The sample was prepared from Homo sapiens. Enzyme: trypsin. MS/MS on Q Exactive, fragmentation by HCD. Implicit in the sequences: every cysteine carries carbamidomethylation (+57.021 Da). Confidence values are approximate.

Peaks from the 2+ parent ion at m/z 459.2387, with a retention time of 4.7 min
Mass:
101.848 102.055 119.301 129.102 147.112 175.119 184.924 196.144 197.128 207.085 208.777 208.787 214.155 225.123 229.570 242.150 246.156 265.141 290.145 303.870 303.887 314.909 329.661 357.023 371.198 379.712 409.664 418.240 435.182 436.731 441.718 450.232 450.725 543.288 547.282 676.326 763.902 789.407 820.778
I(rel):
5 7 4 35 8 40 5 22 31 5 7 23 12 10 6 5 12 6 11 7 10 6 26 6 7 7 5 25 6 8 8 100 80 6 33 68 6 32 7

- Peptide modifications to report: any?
  No modification to report.

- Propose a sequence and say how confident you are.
  QLEEKDR, almost certain, 98%

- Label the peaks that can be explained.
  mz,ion
175.12,y1
290.15,y2
418.24,y3
547.28,y4
676.33,y5
789.41,y6
242.15,b2
265.14,y4-H2O++
329.66,y5-H2O++
225.12,b2-NH3
214.16,a2
450.23,p-H2O++
450.73,p-NH3++
102.06,imm. E

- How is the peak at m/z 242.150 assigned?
  The m/z 242.150 peak is b2, meaning the first 2 residues (QL), charge 1+.

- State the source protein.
  MICOS complex subunit MIC19 (CHCHD3, Q9NX63), residues 126 to 132.